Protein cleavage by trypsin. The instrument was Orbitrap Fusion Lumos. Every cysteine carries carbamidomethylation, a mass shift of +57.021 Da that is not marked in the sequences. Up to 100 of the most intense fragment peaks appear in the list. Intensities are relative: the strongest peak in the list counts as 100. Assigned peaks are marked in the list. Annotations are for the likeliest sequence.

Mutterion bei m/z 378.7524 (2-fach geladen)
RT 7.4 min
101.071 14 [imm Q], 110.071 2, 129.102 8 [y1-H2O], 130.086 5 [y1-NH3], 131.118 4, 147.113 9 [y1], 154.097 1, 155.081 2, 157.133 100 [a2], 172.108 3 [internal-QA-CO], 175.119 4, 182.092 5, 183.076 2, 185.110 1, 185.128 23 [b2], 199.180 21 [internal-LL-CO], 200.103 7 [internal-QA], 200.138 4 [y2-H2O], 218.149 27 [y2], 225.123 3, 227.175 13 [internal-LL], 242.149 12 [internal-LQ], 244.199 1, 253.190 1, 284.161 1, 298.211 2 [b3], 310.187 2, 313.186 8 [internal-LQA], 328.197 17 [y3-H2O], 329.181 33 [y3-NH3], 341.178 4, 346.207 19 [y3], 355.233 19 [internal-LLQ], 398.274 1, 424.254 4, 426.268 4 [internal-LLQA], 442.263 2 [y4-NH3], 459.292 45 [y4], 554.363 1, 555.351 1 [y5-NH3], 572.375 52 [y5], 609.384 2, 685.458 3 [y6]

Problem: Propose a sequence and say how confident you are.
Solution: {"ALLLQAK": "99%"}

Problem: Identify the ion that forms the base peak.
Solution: The peak at m/z 157.133 is assigned to a2, which represents the first 2 residues (AL), charge 1+, minus CO.

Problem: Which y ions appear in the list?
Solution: y1, y2, y3, y4, y5 and y6.